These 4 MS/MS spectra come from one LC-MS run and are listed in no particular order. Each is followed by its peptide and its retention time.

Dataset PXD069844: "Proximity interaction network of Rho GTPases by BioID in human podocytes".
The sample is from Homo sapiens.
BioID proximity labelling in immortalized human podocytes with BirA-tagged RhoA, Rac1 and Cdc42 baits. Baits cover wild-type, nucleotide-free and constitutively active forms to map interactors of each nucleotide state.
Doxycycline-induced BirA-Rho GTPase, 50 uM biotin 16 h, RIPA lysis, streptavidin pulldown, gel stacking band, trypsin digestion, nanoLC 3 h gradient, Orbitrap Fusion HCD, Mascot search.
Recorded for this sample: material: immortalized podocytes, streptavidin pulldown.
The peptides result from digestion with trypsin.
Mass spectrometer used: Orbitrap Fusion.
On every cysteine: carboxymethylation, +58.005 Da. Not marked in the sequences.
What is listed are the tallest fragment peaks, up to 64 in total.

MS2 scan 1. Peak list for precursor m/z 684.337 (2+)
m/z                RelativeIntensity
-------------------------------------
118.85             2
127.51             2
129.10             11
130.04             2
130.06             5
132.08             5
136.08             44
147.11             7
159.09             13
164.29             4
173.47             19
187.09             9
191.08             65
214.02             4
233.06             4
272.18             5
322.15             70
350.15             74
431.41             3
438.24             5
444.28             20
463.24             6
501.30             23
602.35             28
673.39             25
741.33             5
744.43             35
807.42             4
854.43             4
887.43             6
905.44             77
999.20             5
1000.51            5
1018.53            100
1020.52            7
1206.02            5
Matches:
- YWLCAATGPSIK [0.99]
Ion assignments:
mz,ion
129.10,y1-H2O
136.08,Imm-Y
147.11,y1
159.09,Imm-W
233.06,internal CA
322.15,a2
350.15,b2
444.28,y4
463.24,b3
501.30,y5
602.35,y6
673.39,y7
744.43,y8
887.43,y9-H2O
905.44,y9
1000.51,y10-H2O
1018.53,y10
Eluted at 105.2 min

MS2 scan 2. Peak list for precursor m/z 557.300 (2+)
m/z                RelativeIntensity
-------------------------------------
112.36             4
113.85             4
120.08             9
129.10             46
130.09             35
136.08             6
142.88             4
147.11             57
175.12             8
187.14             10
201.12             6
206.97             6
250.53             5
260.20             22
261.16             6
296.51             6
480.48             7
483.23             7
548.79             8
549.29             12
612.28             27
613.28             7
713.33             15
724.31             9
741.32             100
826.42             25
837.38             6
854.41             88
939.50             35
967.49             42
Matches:
- RYYEELLK [0.99]
Ion assignments:
mz,ion
129.10,y1-H2O
130.09,y1-NH3
136.08,Imm-Y
147.11,y1
260.20,y2
483.23,b3
548.79,precursor-NH3++
549.29,precursor-NH3++ M+1
612.28,b4
713.33,a5
724.31,b5-NH3
741.32,b5
826.42,a6
837.38,b6-NH3
854.41,b6
939.50,y7-H2O
967.49,b7
Eluted at 69.2 min

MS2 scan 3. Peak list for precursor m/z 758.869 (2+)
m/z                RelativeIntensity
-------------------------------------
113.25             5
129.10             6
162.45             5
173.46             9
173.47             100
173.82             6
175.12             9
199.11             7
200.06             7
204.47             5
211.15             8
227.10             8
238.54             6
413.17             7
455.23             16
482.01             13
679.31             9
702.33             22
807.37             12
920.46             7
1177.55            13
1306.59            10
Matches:
- LPEGEALQCLTER [0.99]
Ion assignments:
mz,ion
175.12,y1
211.15,b2
413.17,internal PEGE
679.31,y5
702.33,y12++
807.37,y6
920.46,y7
1177.55,y10
1306.59,y11
Eluted at 99.0 min

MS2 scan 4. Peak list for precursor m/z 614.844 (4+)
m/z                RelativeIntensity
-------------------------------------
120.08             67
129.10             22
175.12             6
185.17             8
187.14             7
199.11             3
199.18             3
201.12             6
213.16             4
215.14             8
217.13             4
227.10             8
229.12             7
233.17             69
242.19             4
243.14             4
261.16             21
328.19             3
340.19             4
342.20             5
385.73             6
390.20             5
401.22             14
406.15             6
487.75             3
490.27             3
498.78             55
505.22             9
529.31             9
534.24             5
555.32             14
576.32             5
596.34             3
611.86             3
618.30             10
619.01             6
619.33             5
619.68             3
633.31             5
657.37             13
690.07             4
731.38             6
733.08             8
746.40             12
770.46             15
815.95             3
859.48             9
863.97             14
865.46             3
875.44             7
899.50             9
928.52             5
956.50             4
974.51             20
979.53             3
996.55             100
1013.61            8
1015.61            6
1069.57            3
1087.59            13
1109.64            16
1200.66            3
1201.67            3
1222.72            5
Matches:
- FLEVIKPFCVILPEIQKPER [0.99]
Ion assignments:
mz,ion
120.08,Imm-F
175.12,y1
185.17,internal VI-CO
199.11,internal PE-CO
201.12,internal EV-CO
213.16,internal VI
215.14,internal LE-CO
227.10,internal PE
229.12,internal EV
233.17,a2
242.19,internal IK
243.14,internal LE
261.16,b2
340.19,internal LPE
342.20,internal LEV
385.73,y6++
390.20,b3
401.22,y3
406.15,internal PFC
490.27,y8-NH3++
498.78,y8++
505.22,internal PFCV
529.31,y4
534.24,internal KPFC
555.32,y9++
576.32,y14+++
596.34,internal PEIQK
611.86,y10++
618.30,internal PFCVI
619.01,y15+++
657.37,y5
731.38,internal PFCVIL
770.46,y6
863.97,y14++
899.50,y7
979.53,y8-NH3
996.55,y8
1109.64,y9
1222.72,y10
Eluted at 133.0 min